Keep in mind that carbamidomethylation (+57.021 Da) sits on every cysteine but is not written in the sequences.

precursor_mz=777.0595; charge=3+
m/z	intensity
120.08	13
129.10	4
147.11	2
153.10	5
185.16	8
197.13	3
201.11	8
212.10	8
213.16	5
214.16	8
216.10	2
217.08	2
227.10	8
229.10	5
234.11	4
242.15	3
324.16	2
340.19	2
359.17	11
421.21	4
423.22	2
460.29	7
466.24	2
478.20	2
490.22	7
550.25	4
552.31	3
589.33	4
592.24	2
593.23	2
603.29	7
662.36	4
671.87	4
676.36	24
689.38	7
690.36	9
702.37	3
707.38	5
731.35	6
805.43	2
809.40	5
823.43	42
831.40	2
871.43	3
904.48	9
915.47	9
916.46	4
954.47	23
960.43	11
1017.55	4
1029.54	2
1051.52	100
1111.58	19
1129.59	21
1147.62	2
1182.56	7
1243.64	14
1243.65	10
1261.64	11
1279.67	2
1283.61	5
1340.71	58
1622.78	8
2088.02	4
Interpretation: QLSQLHPELTMPMFSEITAR
Conf.: near certain, 99%
Modifications: none | Molecular formula: C102H165N27O31S2 | Monoisotopic mass: 2328.1606 Da | Intensity explained: 61% | Measured neutral mass: 2328.157 Da | Residues whose order the peaks leave open: Q1-L2, S3-H6, P7-L9, I17-R20
Peak labels:
y4	460.29
y5	589.33
y6	676.36
y7	823.43
y8	954.47
y9	1051.52
y10	1182.56
y11	1283.61
y14	1622.78
y18	2088.02
b2	242.15
b6	707.38
b10	1147.62
y7-H2O	805.43
y15-H2O++	871.43
b5-H2O	552.31
b6-H2O	689.38
b6-NH3	690.36
b8-H2O	915.47
b8-NH3	916.46
b9-NH3	1029.54
b10-H2O	1129.59
b11-NH3	1261.64
a2	214.16
int(MP-CO)	201.11
int(SQ)	216.10
int(SE)	217.08
int(PE)	227.10
int(MP)	229.10
int(PEL)	340.19
int(SQLH)	466.24
int(PMFSE)	592.24
F immonium	120.08

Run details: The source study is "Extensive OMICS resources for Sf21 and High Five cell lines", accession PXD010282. Species listed for the study: Spodoptera frugiperda and Trichoplusia ni. The sample: strain: High Five; material: cells; extract: tryptic peptides, high pH reversed-phase prefractionated; method: MaxQuant Andromeda peak list, HCD FTMS. Proteins were proteolysed with trypsin. Charge deconvolution was applied to those fragments whose charge was readable.